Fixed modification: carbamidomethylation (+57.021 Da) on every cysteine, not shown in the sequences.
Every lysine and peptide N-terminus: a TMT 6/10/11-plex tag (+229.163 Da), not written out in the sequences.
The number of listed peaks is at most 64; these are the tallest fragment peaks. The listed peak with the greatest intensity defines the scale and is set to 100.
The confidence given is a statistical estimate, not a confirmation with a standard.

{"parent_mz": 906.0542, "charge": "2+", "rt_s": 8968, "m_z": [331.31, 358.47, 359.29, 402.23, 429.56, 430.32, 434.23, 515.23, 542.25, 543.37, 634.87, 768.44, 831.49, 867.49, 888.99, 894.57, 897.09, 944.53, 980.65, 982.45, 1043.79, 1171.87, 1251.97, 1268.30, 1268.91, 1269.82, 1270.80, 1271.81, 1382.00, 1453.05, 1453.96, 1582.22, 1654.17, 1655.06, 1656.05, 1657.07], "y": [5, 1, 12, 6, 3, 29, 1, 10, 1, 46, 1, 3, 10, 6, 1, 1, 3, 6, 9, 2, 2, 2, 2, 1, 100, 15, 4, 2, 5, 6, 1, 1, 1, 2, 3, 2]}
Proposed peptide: EAIPQVLPVALYLR
Assignment confidence: 99%
Mods: only the fixed ones; Chemical formula: C83[13C]4H144N19[15N]O21; Theoretical neutral mass: 1810.0919 Da; Precursor mass error: +1.0 ppm; Explained intensity: 91%; Backbone bonds with an ion: 7 of 13; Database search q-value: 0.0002; Species: Paratrimastix pyriformis; Observed mass: 1810.094 Da
Peak annotations: 1268.91: y11, 543.37: b3, 430.32: b2, 1269.82: y11 13C, 359.29: b1, 831.49: y7, 515.23: a3, 980.65: b7, 944.53: y8, 1453.05: y13, 402.23: a2, 867.49: b6, 331.31: a1, 1382.00: y12, 897.09: prec-18^2, 768.44: b5, 1043.79: y9, 1251.97: y11-17, 1171.87: y10, 1453.96: y13 13C

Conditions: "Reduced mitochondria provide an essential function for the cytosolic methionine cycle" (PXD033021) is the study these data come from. The origin of the sample is Paratrimastix pyriformis. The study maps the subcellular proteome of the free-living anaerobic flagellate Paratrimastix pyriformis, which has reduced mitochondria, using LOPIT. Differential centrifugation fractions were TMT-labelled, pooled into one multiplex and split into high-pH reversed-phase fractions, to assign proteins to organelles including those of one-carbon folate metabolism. Conditions of this sample: material: cells; tmt channels: differential centrifugation subcellular fractions (LOPIT). Enzymatic digestion was performed using trypsin. Precursors were fragmented using CID; instrument: Orbitrap Fusion. Fragments were measured at unit resolution, so match them within 0.5 m/z.